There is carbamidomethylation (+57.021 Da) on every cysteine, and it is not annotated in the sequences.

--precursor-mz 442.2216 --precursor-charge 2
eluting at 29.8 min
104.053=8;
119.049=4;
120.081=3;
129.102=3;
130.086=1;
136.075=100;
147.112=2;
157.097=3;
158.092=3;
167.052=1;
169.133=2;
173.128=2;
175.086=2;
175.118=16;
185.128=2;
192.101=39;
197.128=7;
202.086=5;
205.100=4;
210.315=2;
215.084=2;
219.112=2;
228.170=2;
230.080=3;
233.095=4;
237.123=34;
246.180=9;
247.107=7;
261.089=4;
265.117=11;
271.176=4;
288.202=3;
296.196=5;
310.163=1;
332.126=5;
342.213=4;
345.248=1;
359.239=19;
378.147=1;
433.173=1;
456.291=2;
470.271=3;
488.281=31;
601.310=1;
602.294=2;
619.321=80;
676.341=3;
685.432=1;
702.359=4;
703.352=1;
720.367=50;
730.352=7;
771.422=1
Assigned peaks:
175.12 → y1
288.20 → y2
359.24 → y3
488.28 → y4
619.32 → y5
310.16 → y5^2
720.37 → y6
265.12 → b2
158.09 → y1-17
271.18 → y2-17
342.21 → y3-17
470.27 → y4-18
601.31 → y5-18
602.29 → y5-17
702.36 → y6-18
247.11 → b2-18
378.15 → b3-18
237.12 → a2
185.13 → AL internal
205.10 → TM-28 internal
215.08 → TM-18 internal
233.10 → TM internal
261.09 → ME internal
332.13 → MEA internal
433.17 → TMEA internal
104.05 → immonium M
136.08 → immonium Y
Candidate peptides:
1. YTMEALR (prob. 0.99)
Formula: C38H62N10O12S | Theoretical neutral mass: 882.4269 Da | Backbone bonds with an ion: 6 of 6 | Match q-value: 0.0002 | Observed mass: 882.429 Da

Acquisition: Sample species: Actinia fragacea. enzyme=trypsin. The mass spectrometer used for acquisition was Q Exactive HF.